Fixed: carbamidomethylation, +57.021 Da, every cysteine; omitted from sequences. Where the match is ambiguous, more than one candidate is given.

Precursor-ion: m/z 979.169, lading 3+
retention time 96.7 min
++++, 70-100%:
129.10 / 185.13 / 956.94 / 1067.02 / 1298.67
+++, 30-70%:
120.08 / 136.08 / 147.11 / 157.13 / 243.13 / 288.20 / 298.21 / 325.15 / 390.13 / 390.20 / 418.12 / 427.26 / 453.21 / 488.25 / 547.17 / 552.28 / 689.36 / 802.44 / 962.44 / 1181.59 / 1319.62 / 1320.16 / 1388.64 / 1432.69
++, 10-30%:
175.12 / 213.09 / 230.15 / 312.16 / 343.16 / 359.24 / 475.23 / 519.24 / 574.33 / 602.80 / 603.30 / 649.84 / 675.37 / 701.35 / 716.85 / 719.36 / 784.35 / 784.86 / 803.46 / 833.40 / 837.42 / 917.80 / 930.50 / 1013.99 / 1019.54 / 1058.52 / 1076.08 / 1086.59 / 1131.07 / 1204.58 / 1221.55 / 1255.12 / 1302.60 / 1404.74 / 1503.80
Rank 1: ALIEFTKPFVEEVIDNKENSLENEK
Match probability: 99%
Competing matches: nothing close
Modifications: none
Theoretical neutral mass: 2934.4862 Da
Intensity explained: 53%
Taxon: Homo sapiens
Neutral mass: 2934.485 Da
Order taken from the database: A1-L2, P8-E12, N16-K17, S20-L21, N23-E24
Assignments: F immonium at 120.08; y1-H2O at 129.10; y1 at 147.11; a2 at 157.13; b2 at 185.13; TK internal at 230.15; IE internal at 243.13; b3 at 298.21; IDN internal at 343.16; y3 at 390.20; b4 at 427.26; y4 at 519.24; b5 at 574.33; y10²⁺ at 602.80; y10²⁺ iso1 at 603.30; b6 at 675.37; y6-H2O at 701.35; y12²⁺ at 716.85; y6 at 719.36; y7 at 833.40; y23³⁺ at 917.80; y8 at 962.44; y18-NH3²⁺ at 1058.52; y18²⁺ at 1067.02; y19²⁺ at 1131.07; y20²⁺ at 1181.59; y10 at 1204.58; y21²⁺ at 1255.12; y11 at 1319.62; b12 at 1404.74; y12 at 1432.69; b13 at 1503.80

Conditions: This sample is of Homo sapiens origin. The sample: material: bladder tissue; method: LC-MS/MS, Q Exactive HF. Digestion enzyme: trypsin. Method used for fragmentation: HCD.